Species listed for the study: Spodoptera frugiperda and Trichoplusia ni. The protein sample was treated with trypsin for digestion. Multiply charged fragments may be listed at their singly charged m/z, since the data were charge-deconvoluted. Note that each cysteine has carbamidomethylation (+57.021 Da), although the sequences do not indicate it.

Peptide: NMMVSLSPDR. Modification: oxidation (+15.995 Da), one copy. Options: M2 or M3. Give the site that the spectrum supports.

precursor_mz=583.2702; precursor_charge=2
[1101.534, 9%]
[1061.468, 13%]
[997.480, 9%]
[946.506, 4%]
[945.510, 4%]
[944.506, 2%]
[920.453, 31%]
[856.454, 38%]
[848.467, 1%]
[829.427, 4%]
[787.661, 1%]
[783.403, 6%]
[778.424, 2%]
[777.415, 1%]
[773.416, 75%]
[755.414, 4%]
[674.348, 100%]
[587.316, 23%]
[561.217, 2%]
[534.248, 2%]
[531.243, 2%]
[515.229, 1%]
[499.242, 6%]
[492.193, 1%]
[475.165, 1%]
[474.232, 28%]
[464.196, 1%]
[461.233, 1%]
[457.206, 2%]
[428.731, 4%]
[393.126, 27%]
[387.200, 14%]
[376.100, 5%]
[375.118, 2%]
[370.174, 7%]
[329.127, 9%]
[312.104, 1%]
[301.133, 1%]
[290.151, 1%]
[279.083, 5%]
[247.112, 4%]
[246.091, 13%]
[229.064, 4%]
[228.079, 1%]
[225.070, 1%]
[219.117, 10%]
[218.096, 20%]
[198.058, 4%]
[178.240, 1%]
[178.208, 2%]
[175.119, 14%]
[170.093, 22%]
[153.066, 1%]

Site = M3; peptide = NMM(ox)VSLSPDR. The fragment evidence, b2+ at 246.091 and y8+ at 920.453, agrees with M3 but not with M2.

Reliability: near certain, 99%
Fragment ions: y1+ = 175.119, a2+ = 218.096, int. M(ox)V-CO = 219.117, b2-H2O+ = 228.079, b2-NH3+ = 229.064, b2+ = 246.091, int. M(ox)V = 247.112, int. MM(ox) = 279.083, b3-CH4SO+ = 329.127, y3-NH3+ = 370.174, b3-H2O+ = 375.118, b3-NH3+ = 376.100, y3+ = 387.200, b3+ = 393.126, y4-NH3+ = 457.206, y4+ = 474.232, b4-NH3+ = 475.165, b4+ = 492.193, b5-CH4SO+ = 515.229, b5-H2O+ = 561.217, y5+ = 587.316, y6+ = 674.348, y7+ = 773.416, y8-CH4SO+ = 856.454, y8+ = 920.453